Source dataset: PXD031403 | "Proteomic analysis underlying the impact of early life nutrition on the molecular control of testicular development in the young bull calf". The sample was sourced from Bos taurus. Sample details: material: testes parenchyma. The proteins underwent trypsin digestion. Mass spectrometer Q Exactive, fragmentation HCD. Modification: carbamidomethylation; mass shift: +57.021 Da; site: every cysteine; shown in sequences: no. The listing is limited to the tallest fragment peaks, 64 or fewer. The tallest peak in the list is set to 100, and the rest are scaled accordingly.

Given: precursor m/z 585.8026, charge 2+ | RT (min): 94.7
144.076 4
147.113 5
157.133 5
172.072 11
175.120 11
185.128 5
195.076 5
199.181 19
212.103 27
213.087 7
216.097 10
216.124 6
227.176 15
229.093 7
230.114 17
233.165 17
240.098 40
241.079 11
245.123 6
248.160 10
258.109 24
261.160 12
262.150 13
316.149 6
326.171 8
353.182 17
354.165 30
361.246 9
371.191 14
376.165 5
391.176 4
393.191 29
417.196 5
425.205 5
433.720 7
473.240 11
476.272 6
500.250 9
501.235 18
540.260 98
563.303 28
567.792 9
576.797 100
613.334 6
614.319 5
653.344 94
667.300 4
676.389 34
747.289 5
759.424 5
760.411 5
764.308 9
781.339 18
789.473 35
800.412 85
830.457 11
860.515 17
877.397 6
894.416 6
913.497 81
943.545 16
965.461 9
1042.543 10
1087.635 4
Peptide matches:
1) QELFLFMSR | near certain, 99%
Formula: C54H83N13O14S
Precursor mass error: +0.3 ppm
Cleavages seen: 8 of 8
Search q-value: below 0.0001
From protein: Steroid 17-alpha-hydroxylase/17,20 lyase (CYP17A1, P05185)
Peak labels:
- parent-H2O++, 576.80
- y4, 540.26
- y5, 653.34
- y6, 800.41
- y7, 913.50
- b2-H2O, 240.10
- b3-NH3, 354.17
- y3, 393.19
- b2, 258.11
- b4-NH3, 501.24
- b3-H2O, 353.18
- a2, 230.11
- internal LF-CO, 233.17
- b3, 371.19
- y2, 262.15
- internal LF, 261.16
- b2-NH3, 241.08
- y1, 175.12
- y8, 1042.54
- b4-H2O, 500.25
- y2-NH3, 245.12
- b5-H2O, 613.33
- y3-NH3, 376.17
- b5-NH3, 614.32
Probable second peptide in the scan: NGGLGHMNIALLSDLTK/3 at m/z 585.31, with y1 147.11, b2 172.07, b3 229.09, y2 248.16, y3 361.25, y4 476.27, y5 563.30, b7 667.30, y6 676.39, b8 781.34, y7 789.47, y8 860.52, b10 965.46, y10 1087.64